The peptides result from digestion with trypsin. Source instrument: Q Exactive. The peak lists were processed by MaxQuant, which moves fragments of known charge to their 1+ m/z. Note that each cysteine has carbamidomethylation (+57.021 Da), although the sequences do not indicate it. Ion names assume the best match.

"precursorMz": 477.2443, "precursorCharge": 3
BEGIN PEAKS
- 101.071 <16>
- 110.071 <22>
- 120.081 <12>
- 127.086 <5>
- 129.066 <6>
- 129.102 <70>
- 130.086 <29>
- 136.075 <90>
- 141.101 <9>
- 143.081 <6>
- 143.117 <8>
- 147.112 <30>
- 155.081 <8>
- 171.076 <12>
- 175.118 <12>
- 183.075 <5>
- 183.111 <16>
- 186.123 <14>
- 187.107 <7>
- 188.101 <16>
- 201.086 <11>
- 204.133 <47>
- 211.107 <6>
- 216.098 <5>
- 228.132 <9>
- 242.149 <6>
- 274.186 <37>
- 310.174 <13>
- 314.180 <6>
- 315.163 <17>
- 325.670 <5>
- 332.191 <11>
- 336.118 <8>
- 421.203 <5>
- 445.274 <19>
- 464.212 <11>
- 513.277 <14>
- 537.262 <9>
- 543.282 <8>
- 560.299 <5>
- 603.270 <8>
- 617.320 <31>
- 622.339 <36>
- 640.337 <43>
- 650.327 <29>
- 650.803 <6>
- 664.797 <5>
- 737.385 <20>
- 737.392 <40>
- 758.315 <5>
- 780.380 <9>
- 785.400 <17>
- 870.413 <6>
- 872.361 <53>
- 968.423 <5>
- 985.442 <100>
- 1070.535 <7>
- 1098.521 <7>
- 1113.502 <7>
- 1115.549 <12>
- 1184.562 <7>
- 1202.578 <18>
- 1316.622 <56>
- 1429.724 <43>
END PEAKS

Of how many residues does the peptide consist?
Its length is 12 residues.

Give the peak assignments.
imm(Q) = 101.071 | imm(H) = 110.071 | y1-H2O = 129.102 | y1-NH3 = 130.086 | imm(Y) = 136.075 | y1 = 147.112 | y2-H2O = 186.123 | y2-NH3 = 187.107 | y2 = 204.133 | b2-NH3 = 211.107 | b2 = 228.132 | int. LQ = 242.149 | y3-H2O = 314.180 | y3-NH3 = 315.163 | b5^2 = 325.670 | y3 = 332.191 | int. YGD = 336.118 | y4 = 445.274 | b4 = 513.277 | y5 = 560.299 | y6 = 617.320 | a5 = 622.339 | b5 = 650.327 | y7 = 780.380 | b7 = 870.413 | b8-NH3 = 968.423 | b8 = 985.442 | a9 = 1070.535 | b9 = 1098.521 | y10-H2O = 1184.562 | y10 = 1202.578 | y11 = 1316.622

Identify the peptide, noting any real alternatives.
LNERHYGDLQGK 99%

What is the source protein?
phosphoglycerate mutase (2,3-diphosphoglycerate-dependent) (DASC09_027150, A0AAV5QM16, Saccharomycopsis crataegensis), residues 86 to 97.

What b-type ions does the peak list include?
b2, b4, b5, b7, b8 and b9.

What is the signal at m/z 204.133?
m/z 204.133, ion y2, the last 2 residues (GK), charge 1+.